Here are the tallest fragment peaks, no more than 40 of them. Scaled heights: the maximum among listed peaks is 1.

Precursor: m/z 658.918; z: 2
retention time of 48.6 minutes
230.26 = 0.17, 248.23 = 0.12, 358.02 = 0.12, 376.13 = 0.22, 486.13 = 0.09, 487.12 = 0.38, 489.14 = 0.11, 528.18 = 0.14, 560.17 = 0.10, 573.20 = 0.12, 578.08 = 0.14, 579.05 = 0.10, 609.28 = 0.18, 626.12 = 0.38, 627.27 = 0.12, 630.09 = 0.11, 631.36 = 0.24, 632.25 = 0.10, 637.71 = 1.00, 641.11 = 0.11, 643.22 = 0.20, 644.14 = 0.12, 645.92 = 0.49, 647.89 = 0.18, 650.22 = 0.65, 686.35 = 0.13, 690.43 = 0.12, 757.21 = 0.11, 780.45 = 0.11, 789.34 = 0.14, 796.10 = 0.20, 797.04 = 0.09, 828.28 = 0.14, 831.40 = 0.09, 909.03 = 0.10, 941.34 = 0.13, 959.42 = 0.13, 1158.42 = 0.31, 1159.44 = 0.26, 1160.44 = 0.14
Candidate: [TMT6plex]-QQSIAALK[TMT6plex]
Est. probability: 0.99
Modifications: a TMT 6/10/11-plex tag on the N-terminus and a TMT 6/10/11-plex tag on K8 | Calculated monoisotopic mass: 1315.8229 Da | Matched intensity: 31% | Bonds covered: 7 of 7 | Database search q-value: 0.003 | Taxon: Homo sapiens
Peaks accounted for: {"y1": 376.13, "y2": 489.14, "y3": 560.17, "y4": 631.36, "y6": 831.40, "y7": 959.42, "b1": 358.02, "b2": 486.13, "b3": 573.20, "b4": 686.35, "b5": 757.21, "b6": 828.28, "b7": 941.34, "precursor-H2O++": 650.22, "y4 13C": 632.25}

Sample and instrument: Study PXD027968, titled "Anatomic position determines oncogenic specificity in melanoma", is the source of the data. Organism(s): Homo sapiens. Conditions of this sample: strain: WM3918; material: melanoma cells; genotype: CRKL overexpression; extract: anti-V5 immunoprecipitation; multiplexed groups: V5-tagged CRKL bait (6 replicates) and untagged CRKL control (5 replicates). Enzymatic digestion was performed using trypsin. Measured on Orbitrap Fusion Lumos (CID). Low-resolution MS/MS; allow 0.5 m/z on fragment masses.